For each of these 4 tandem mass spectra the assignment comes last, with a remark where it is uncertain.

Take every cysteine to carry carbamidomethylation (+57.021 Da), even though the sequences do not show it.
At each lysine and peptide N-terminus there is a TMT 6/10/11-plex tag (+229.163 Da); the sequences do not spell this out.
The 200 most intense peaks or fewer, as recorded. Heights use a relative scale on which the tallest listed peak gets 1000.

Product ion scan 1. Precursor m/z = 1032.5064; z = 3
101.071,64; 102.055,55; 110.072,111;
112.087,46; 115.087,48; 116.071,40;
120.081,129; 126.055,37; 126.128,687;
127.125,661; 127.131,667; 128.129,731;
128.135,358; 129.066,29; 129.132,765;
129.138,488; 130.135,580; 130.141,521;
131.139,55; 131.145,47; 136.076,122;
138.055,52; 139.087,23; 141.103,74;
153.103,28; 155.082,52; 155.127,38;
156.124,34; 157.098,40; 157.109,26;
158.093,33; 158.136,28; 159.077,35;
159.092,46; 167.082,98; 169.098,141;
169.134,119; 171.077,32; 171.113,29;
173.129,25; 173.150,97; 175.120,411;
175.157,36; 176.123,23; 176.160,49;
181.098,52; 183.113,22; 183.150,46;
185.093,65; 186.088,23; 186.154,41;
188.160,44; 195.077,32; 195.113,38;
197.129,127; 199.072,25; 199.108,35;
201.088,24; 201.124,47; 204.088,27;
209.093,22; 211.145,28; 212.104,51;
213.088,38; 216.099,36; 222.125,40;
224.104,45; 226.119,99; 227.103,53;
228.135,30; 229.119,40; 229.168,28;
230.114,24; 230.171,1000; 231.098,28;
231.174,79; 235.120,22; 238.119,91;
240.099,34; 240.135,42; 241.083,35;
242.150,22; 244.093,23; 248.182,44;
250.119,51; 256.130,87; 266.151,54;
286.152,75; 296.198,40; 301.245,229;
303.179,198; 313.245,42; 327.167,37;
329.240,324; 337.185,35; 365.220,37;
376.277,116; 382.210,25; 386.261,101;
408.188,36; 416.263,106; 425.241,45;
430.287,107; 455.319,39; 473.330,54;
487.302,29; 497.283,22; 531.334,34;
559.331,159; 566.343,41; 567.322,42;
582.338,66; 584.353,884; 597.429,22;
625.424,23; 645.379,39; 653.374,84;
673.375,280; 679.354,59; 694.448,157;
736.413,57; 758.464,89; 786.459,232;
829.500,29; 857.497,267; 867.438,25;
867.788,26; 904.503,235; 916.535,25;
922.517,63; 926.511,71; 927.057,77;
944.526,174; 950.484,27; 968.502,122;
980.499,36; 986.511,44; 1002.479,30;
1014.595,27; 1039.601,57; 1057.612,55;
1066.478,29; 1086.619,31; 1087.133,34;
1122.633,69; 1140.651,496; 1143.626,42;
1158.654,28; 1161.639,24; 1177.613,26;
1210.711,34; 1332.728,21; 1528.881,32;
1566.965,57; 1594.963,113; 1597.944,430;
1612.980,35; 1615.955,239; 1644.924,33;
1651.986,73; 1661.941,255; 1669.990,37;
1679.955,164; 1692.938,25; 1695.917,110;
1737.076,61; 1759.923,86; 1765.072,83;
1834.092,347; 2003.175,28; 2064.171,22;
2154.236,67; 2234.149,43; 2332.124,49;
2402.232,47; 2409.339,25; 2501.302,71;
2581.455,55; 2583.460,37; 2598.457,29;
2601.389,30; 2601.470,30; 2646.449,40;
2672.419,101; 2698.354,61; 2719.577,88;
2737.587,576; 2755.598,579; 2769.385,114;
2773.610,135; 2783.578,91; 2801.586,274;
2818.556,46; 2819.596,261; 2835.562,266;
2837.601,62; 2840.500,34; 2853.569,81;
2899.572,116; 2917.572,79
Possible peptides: {"VTENLASLT(ph)PKGLS(ph)PAM(ox)S(ph)PALQR": "95%"}
Modifications: phosphorylation on T9, phosphorylation on S14, oxidation on M17 and phosphorylation on S18; Precursor error: -0.3 ppm; Intensity explained: 53%; Taxon: Homo sapiens
Fragment ions:
- y1, 175.12
- y2, 303.18
- y3, 416.26
- y4, 487.30
- y5, 584.35
- y9, 1066.48
- b1, 329.24
- b2, 430.29
- b3, 559.33
- b4, 673.38
- b5, 786.46
- b6, 857.50
- b7, 944.53
- b8, 1057.61
- b11, 1692.94
- y1-18, 157.11
- y1-17, 158.09
- y2-17, 286.15
- y5-17, 567.32
- y6-98, 653.37
- y9-98, 968.50
- y9-64, 1002.48
- y14-98, 1759.92
- b7-18, 926.51
- b8-18, 1039.60
- b9-98, 1140.65
- b11-98, 1594.96
- b12-98, 1651.99
- b13-98, 1765.07
- a1, 301.25
- a3, 531.33
- a4, 645.38
- a5, 758.46
- a6, 829.50
- a7, 916.54
- int. PKGL, 625.42
- immonium Q, 101.07
- immonium E, 102.06
- immonium R-17, 112.09
- intact tag, 230.17
- reporter, 126.13
- reporter, 127.13
- reporter, 127.13
- reporter, 128.13
- reporter, 128.14
- reporter, 129.13
- reporter, 129.14
- reporter, 130.14
- reporter, 130.14
- reporter, 131.14
- reporter, 131.15
- y1 13C, 176.12
- intact tag 13C, 231.17

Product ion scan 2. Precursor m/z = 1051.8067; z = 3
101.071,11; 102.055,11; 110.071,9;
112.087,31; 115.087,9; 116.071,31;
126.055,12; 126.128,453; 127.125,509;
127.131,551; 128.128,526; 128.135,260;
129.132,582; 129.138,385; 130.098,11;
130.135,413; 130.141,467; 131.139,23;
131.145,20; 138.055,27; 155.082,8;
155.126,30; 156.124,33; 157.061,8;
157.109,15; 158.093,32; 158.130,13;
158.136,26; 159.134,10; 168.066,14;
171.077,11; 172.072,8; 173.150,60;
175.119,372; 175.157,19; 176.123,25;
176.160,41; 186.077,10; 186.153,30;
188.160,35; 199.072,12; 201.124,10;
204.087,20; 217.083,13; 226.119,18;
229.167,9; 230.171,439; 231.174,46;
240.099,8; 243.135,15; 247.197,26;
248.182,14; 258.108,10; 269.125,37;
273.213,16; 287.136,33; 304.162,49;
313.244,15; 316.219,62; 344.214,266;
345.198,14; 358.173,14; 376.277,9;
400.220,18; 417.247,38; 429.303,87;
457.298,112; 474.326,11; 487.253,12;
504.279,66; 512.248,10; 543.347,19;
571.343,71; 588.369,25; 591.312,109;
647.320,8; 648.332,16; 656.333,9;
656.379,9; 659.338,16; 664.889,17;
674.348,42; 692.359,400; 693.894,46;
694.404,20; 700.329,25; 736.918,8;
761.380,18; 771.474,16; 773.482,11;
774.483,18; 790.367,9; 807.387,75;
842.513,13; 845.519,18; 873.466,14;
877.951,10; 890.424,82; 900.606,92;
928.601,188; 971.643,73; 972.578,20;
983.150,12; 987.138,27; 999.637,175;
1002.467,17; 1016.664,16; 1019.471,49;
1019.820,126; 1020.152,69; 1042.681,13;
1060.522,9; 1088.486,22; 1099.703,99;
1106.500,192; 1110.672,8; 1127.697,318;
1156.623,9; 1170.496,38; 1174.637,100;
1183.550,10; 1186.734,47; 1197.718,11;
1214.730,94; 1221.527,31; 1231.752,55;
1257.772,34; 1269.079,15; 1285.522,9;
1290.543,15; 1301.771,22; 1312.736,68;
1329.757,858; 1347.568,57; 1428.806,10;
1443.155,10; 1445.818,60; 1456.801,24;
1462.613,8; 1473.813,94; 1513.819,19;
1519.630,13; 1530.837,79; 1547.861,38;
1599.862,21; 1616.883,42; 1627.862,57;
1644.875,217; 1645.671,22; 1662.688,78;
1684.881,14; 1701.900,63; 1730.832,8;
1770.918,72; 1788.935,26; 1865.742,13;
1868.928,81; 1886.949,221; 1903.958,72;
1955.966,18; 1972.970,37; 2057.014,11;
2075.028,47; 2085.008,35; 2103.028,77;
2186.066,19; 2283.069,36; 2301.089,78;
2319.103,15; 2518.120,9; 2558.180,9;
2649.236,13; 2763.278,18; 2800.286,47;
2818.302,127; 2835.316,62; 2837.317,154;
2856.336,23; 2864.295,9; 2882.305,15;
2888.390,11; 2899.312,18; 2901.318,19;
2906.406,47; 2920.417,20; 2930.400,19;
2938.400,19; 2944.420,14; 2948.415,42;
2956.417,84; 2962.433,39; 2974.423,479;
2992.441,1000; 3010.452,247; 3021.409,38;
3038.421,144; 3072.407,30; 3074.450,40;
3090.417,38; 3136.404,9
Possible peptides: {"NINKAQSN(deam)GS(ph)GNGSDSEM(ox)DTSSLER": "90%"}
Modifications: deamidation on N8, phosphorylation on S10 and oxidation on M18; Precursor error: +0.4 ppm; Intensity explained: 60%; Taxon: Homo sapiens
Fragment ions:
- y1, 175.12
- y2, 304.16
- y3, 417.25
- y4, 504.28
- y5, 591.31
- y6, 692.36
- y7, 807.39
- y10, 1170.50
- y11, 1285.52
- b1, 344.21
- b2, 457.30
- b3, 571.34
- b4, 928.60
- b5, 999.64
- b6, 1127.70
- b7, 1214.73
- b8, 1329.76
- b9(2+), 693.89
- y1-18, 157.11
- y1-17, 158.09
- y2-17, 287.14
- y3-17, 400.22
- y4-17, 487.25
- y6-18, 674.35
- y7-17, 790.37
- y8-64, 890.42
- y9-64, 1019.47
- y10-64, 1106.50
- y11-64, 1221.53
- b6-17, 1110.67
- b8-17, 1312.74
- b8-18(2+), 656.38
- b14-98, 1770.92
- b16-98, 1972.97
- a1, 316.22
- a2, 429.30
- a3, 543.35
- a4, 900.61
- a5, 971.64
- a6, 1099.70
- a7, 1186.73
- immonium Q, 101.07
- immonium E, 102.06
- immonium R-17, 112.09
- intact tag, 230.17
- reporter, 126.13
- reporter, 127.13
- reporter, 127.13
- reporter, 128.13
- reporter, 128.14
- reporter, 129.13
- reporter, 129.14
- reporter, 130.14
- reporter, 130.14
- reporter, 131.14
- reporter, 131.15
- y1 13C, 176.12
- intact tag 13C, 231.17

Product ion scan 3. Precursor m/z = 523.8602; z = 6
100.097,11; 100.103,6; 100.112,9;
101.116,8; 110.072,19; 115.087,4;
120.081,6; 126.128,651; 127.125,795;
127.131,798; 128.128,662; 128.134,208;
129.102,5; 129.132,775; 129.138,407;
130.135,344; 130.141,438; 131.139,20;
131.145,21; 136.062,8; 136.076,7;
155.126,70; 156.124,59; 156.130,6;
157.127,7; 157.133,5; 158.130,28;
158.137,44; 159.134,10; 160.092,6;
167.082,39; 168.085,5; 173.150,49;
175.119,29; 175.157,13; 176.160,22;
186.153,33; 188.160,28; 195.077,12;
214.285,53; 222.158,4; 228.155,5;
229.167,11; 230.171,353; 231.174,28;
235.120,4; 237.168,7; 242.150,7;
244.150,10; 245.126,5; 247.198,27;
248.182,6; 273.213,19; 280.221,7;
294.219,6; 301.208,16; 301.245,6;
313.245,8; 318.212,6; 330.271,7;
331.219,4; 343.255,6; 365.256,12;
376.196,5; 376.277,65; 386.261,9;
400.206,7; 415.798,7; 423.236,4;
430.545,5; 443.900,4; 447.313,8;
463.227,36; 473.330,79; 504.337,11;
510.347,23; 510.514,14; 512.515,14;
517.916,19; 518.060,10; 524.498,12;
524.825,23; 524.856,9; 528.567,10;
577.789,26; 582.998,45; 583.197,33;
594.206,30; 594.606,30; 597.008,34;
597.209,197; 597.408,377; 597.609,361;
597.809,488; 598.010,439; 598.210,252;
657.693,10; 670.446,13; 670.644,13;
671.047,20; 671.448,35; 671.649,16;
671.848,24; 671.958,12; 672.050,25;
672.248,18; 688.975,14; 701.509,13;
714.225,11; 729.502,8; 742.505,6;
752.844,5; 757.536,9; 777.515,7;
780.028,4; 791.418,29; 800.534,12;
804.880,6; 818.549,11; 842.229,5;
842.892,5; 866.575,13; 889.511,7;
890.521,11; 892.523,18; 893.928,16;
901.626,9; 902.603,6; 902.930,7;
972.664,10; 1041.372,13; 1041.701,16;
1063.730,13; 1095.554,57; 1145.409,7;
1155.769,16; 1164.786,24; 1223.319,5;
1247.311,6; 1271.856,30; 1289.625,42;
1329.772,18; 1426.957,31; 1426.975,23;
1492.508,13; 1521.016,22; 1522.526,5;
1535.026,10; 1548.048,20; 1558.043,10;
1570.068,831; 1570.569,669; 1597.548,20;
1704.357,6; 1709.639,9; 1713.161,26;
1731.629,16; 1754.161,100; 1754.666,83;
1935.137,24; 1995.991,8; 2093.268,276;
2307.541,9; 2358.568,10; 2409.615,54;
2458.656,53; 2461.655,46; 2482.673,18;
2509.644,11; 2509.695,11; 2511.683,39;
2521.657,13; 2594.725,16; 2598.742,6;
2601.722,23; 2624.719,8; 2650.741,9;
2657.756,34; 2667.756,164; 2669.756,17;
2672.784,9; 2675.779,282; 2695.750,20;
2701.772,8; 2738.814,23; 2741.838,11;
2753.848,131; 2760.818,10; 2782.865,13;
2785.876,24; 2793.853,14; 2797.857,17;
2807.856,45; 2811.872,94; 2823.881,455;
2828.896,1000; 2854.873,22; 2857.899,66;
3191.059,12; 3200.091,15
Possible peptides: {"AVKPKAAKPKAAKPK selected as M+1": "25%", "other": "75%"}
Fragment ions:
- y1, 376.28
- y2, 473.33
- y2(2+), 237.17
- y3(2+), 415.80
- y4, 901.63
- y5, 972.66
- y7, 1426.98
- b1, 301.21
- b3, 757.54
- b12, 2307.54
- a1, 273.21
- intact tag, 230.17
- reporter, 126.13
- reporter, 127.13
- reporter, 127.13
- reporter, 128.13
- reporter, 128.13
- reporter, 129.13
- reporter, 129.14
- reporter, 130.14
- reporter, 130.14
- reporter, 131.14
- reporter, 131.15
- intact tag 13C, 231.17

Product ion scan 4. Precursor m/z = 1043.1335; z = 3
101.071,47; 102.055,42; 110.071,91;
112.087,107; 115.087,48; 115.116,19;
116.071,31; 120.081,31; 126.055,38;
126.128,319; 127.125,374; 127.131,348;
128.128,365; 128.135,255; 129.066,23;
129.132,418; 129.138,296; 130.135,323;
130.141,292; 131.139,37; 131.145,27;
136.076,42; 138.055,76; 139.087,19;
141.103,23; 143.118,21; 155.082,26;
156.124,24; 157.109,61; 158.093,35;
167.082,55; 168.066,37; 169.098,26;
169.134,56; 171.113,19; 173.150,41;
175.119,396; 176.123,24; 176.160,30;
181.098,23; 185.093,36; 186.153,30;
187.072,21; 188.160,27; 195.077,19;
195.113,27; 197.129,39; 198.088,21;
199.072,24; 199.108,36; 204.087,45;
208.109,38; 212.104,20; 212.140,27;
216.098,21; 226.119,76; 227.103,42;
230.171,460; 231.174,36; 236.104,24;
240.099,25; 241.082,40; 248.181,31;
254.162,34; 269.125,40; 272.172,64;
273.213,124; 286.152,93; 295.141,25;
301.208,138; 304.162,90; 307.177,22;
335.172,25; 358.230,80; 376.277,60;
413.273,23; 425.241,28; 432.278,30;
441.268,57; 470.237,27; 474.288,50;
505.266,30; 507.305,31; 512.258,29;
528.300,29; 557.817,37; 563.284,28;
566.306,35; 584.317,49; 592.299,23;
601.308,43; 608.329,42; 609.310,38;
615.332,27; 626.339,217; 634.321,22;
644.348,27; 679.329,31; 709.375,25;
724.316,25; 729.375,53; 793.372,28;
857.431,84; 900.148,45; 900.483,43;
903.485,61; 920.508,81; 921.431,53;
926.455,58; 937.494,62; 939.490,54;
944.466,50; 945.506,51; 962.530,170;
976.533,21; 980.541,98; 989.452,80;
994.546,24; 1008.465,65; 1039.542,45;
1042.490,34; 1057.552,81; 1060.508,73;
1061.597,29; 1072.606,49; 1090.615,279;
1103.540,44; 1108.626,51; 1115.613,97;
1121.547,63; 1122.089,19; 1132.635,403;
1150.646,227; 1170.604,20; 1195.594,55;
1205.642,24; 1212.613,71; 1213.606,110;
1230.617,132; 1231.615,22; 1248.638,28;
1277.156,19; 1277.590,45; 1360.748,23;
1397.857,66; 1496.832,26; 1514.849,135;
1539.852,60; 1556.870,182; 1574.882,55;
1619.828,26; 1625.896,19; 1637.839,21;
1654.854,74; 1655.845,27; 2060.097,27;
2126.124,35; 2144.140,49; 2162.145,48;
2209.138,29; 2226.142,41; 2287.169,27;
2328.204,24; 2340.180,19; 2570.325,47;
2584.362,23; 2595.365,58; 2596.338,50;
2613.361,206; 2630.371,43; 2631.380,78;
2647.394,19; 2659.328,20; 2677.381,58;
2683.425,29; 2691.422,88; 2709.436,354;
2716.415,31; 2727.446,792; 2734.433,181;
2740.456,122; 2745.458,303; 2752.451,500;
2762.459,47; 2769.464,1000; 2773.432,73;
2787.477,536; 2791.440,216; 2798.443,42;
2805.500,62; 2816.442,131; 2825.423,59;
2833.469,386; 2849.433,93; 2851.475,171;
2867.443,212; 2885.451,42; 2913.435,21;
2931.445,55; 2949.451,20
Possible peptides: {"AGM(ox)SSNQSISS(ph)PVLDAVPRT(ph)PS(ph)RER": "55%", "AGM(ox)SSNQSIS(ph)S(ph)PVLDAVPRTPS(ph)RER": "20%", "AGM(ox)SSNQSIS(ph)SPVLDAVPRT(ph)PS(ph)RER": "10%", "AGM(ox)SSNQSIS(ph)S(ph)PVLDAVPRT(ph)PSRER": "5%", "other": "10%"}
Same sequence; the site is what is uncertain.
Taxon: Homo sapiens
Fragment ions under the best match:
- y1, 175.12
- y2, 304.16
- y5, 724.32
- b1, 301.21
- b2, 358.23
- b3, 505.27
- b4, 592.30
- b5, 679.33
- b6, 793.37
- b7, 921.43
- b8, 1008.47
- b9, 1121.55
- y1-18, 157.11
- y1-17, 158.09
- y2-18, 286.15
- y5-98, 626.34
- y8-98, 1060.51
- y10-98, 1230.62
- y14-98, 1654.85
- b3-64, 441.27
- b4-64, 528.30
- b5-64, 615.33
- b6-64, 729.38
- b7-64, 857.43
- b8-64, 944.47
- b9-64, 1057.55
- b9-18, 1103.54
- a1, 273.21
- immonium Q, 101.07
- immonium E, 102.06
- immonium R-17, 112.09
- intact tag, 230.17
- reporter, 126.13
- reporter, 127.13
- reporter, 127.13
- reporter, 128.13
- reporter, 128.14
- reporter, 129.13
- reporter, 129.14
- reporter, 130.14
- reporter, 130.14
- reporter, 131.14
- reporter, 131.15
- y1 13C, 176.12
- intact tag 13C, 231.17
- y10-98 13C, 1231.62
- y14-98 13C, 1655.85

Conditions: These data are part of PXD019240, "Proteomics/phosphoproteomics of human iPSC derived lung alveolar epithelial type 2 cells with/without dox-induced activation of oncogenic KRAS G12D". Organism(s): Homo sapiens. Proteins were cut into peptides with trypsin. The mass spectrometer used for acquisition was Q Exactive HF-X. Fragment peaks have been charge-reduced to 1+ wherever their charge could be determined.